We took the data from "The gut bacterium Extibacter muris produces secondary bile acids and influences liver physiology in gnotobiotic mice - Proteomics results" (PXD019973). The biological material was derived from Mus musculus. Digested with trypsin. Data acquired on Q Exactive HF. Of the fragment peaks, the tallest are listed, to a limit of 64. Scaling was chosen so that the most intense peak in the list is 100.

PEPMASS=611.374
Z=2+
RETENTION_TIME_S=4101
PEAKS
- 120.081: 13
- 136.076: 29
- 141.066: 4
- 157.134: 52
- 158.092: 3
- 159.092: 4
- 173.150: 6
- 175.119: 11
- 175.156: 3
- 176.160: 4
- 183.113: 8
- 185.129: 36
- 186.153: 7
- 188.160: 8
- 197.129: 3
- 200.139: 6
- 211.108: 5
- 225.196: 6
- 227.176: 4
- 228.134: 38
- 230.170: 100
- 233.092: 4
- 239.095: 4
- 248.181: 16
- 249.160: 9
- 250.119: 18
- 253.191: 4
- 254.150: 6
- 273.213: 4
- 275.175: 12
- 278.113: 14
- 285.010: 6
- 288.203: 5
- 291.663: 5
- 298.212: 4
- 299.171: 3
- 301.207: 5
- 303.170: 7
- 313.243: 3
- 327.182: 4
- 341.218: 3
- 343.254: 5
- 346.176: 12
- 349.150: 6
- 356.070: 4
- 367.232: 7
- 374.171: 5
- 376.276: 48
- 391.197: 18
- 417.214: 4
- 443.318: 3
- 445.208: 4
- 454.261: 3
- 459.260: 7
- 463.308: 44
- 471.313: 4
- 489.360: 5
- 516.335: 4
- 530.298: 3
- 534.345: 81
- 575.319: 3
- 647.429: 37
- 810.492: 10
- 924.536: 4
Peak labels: [(230.170, "intact tag"), (534.345, "y3"), (157.134, "a2"), (376.276, "y1"), (463.308, "y2"), (228.134, "internal LN"), (647.429, "y4"), (185.129, "b2"), (136.076, "imm Y"), (250.119, "internal NY-CO"), (391.197, "internal LNY"), (278.113, "internal NY"), (810.492, "y5"), (200.139, "internal LN-CO"), (924.536, "y6"), (298.212, "b3"), (227.176, "internal IL"), (516.335, "y3-H2O"), (341.218, "internal ILN"), (454.261, "y6-NH3²⁺"), (575.319, "b5")]
Assignment: AILNYIASK[+229.1629], probability 99%
From protein: Glutathione S-transferase A3 (Gsta3, P30115); Residues: 70-78; Species: Mus musculus; Observed mass: 1220.733 Da